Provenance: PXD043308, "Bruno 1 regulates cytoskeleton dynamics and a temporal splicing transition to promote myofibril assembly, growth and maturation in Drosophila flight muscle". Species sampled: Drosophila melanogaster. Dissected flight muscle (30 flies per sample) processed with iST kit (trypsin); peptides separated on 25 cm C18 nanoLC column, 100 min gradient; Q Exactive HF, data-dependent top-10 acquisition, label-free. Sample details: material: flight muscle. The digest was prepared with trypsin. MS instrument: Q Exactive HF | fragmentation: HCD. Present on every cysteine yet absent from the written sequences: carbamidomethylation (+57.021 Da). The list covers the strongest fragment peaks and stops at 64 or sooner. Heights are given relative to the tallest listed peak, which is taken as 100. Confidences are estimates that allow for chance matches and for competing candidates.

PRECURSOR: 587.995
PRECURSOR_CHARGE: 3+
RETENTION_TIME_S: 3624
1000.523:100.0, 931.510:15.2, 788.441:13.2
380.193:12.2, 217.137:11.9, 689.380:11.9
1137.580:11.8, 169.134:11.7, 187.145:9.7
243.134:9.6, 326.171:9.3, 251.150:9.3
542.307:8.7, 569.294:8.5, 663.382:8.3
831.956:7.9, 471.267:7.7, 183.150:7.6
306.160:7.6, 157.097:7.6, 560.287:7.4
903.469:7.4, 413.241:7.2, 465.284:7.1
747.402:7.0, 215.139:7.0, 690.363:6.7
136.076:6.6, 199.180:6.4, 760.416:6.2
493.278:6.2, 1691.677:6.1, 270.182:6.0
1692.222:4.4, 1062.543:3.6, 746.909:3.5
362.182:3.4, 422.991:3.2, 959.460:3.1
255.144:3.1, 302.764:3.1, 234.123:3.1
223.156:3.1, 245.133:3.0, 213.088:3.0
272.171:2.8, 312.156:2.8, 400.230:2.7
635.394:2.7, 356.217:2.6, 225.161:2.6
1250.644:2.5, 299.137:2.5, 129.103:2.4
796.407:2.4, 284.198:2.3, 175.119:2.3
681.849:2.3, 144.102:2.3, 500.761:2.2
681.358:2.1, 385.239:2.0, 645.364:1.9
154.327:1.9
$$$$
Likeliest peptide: VGLIELHPDVFAAQPR
Confidence in the match: 99%
PTMs: none
Chemical formula: C81H128N22O22
Explained intensity: 64%
Cleavages seen: 14 of 15
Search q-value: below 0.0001
Protein: Large ribosomal subunit protein uL4m (mRpL4, Q9V3D0)
Position in protein: 80-95
Residues whose order the peaks leave open: E5-L6
Identified fragments:
129.103,a2
157.097,b2
175.119,y1
213.088,internal PD
215.139,internal IE-CO
223.156,internal LH-CO
243.134,internal IE
251.150,internal LH
255.144,y2-NH3
270.182,b3
272.171,y2
284.198,internal GLI
312.156,internal PDV
356.217,internal LIE
362.182,internal ELH-H2O
380.193,internal ELH
400.230,y3
413.241,internal GLIE
471.267,y4
493.278,internal IELH
500.761,y9 2+
542.307,y5
560.287,y10-H2O 2+
569.294,y10 2+
681.358,y12-H2O 2+
681.849,y12-NH3 2+
689.380,y6
690.363,y12 2+
746.909,y13 2+
788.441,y7
831.956,y15 2+
903.469,y8
1000.523,y9
1137.580,y10